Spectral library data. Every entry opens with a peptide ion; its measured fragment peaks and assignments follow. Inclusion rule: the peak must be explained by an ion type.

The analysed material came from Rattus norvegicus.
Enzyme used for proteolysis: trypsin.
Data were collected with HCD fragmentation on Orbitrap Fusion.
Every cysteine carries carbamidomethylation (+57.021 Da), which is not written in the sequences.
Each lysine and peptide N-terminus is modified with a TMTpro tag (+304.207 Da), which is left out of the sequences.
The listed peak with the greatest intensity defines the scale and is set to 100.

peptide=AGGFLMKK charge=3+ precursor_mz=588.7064
120.08 20 imm F
305.21 85 whole tag
348.26 33 a1
375.20 6 int GGFL
376.25 79 b1
433.27 24 b2
451.32 100 y1
490.29 27 b3
609.37 33 a4
637.36 68 b4
657.40 8 b7(2+)
694.93 14 y7(2+)
722.45 13 a5
750.45 63 b5
853.49 7 a6
881.49 27 b6
883.62 14 y2
1014.66 12 y3
1127.75 6 y4
Reliability: confident, 99%